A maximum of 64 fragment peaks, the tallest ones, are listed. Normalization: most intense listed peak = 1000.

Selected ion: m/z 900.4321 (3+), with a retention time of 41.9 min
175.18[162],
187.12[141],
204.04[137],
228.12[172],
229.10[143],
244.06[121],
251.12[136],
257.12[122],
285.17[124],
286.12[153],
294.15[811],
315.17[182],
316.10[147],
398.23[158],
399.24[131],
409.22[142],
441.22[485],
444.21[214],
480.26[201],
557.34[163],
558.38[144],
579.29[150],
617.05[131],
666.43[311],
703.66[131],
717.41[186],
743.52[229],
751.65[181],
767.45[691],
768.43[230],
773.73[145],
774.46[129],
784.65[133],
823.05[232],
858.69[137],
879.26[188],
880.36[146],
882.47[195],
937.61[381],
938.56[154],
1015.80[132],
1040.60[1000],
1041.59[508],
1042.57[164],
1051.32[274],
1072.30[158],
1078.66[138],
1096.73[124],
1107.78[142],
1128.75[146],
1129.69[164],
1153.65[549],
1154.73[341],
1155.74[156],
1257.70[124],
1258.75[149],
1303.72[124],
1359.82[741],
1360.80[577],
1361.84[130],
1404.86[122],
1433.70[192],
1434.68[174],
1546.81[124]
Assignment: ADQELLM[Oxidation]YSHDNIICGITSVAFSR
Reliability: 0.99
Theoretical neutral mass: 2698.2731 Da; Intensity explained: 48%; Bond coverage: 16 of 23; Neutral mass: 2698.274 Da; Residues the ladder does not order: A1-D2, M7-N12, F22-S23
Peak assignments: 175.18 -> y1, 409.22 -> y3, 480.26 -> y4, 579.29 -> y5, 666.43 -> y6, 767.45 -> y7, 441.22 -> y8(2+), 937.61 -> y9, 1040.60 -> y10, 1153.65 -> y11, 1015.80 -> y18(2+), 1072.30 -> y19(2+), 1128.75 -> y20(2+), 187.12 -> b2, 315.17 -> b3, 444.21 -> b4, 557.34 -> b5, 1433.70 -> b12, 717.41 -> b12(2+), 1546.81 -> b13, 768.43 -> y7 13C, 938.56 -> y9 13C, 1041.59 -> y10 13C, 1154.73 -> y11 13C, 1434.68 -> b12 13C

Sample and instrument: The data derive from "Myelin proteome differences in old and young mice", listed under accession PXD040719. The sample material stems from Mus musculus. Sample details: strain: C57BL/6J; material: sciatic nerve myelin fraction (pooled nerves); extract: myelin isolated by sucrose gradient ultracentrifugation. Digest: trypsin. MS instrument: Orbitrap Fusion Lumos | fragmentation: HCD. Fragment tolerance: 0.5 m/z.